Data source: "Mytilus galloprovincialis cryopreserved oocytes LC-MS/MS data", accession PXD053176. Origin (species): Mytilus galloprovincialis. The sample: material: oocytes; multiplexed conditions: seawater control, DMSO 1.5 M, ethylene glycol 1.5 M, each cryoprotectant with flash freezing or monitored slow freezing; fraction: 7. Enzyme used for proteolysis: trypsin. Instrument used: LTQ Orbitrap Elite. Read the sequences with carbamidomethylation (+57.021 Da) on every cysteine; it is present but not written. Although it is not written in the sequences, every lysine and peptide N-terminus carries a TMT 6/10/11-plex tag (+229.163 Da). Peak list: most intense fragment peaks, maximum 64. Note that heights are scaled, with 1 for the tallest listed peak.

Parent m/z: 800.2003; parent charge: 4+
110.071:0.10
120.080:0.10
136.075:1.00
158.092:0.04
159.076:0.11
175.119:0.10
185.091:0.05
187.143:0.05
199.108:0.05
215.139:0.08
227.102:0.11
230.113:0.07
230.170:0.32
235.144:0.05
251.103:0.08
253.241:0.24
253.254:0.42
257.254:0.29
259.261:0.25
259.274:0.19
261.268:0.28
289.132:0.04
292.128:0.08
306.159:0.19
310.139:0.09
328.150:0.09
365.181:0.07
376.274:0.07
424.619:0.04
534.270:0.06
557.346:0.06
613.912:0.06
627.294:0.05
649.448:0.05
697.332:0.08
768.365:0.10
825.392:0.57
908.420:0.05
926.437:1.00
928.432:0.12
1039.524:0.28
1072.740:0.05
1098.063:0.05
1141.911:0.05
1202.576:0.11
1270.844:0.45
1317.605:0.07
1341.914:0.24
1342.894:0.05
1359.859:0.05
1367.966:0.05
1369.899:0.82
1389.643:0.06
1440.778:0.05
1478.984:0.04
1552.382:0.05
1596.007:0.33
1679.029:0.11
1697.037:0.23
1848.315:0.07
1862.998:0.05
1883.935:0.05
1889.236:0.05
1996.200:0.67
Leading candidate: KKQPTVPETLADYITGAYVEMR (0.99)
Modifications: only the fixed ones; Chemical formula: C136[13C]12H240N31[15N]3O41S; Precursor error: -1.7 ppm; Explained intensity: 71%; Cleavages seen: 15 of 21; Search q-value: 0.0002; Protein: DNA replication licensing factor MCM7 (MCM7, A0A8B6GN57); Precursor neutral mass: 3196.772 Da; Order taken from the database: K1-Q3, P4-T5, P7-E8, L10-A11, V19-E20
Peak labels: y1 = 175.119, y2 = 306.159, y4 = 534.270, y5 = 697.332, y6 = 768.365, y7 = 825.392, y8 = 926.437, y9 = 1039.524, y10 = 1202.576, y11 = 1317.605, b3 = 1072.740, b5 = 1270.844, b6 = 1369.899, b8 = 1596.007, b9 = 1697.037, b12 = 1996.200, y1-17 = 158.092, y2-17 = 289.132, y8-18 = 908.420, b9-18 = 1679.029, a6 = 1341.914, int. TG = 159.076, int. TL-28 = 187.143, int. PT = 199.108, int. TL = 215.139, int. PE = 227.102, int. TGA = 230.113, int. GAY = 292.128, int. PET-18 = 310.139, int. PET = 328.150, int. PETLAD = 627.294, Y immonium = 136.075, cleaved tag = 230.170